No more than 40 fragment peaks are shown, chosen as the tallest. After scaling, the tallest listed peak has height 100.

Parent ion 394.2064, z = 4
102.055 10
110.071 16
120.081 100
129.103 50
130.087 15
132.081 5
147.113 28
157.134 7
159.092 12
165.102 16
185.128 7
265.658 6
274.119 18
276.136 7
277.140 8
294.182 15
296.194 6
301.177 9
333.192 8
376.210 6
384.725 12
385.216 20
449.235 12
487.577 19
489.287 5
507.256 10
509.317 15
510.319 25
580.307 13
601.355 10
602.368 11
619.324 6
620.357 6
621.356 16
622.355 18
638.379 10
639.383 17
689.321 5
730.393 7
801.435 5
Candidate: IDWKETAEAHVFK
Confidence in the match: 99%
Modifications: none
Chemical formula: C73H108N18O21
Theoretical neutral mass: 1572.7936 Da
Precursor mass error: +1.8 ppm
Bonds covered: 8 of 12
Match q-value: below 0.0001
Measured neutral mass: 1572.796 Da
Identified fragments:
- 120.08: immonium F
- 129.10: y1-H2O
- 147.11: y1
- 487.58: y12^3
- 110.07: immonium H
- 294.18: y2
- 130.09: y1-NH3
- 580.31: y10^2
- 159.09: immonium W
- 449.24: y11^3
- 102.06: immonium E
- 507.26: y9-H2O^2
- 301.18: y5^2
- 730.39: y6
- 265.66: y4^2

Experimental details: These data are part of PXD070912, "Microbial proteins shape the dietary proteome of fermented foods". Sample conditions: material: tempeh; extract: SDS lysate, S-Trap tryptic peptides. Proteolysis: trypsin. These are HCD spectra acquired on Orbitrap Exploris 480.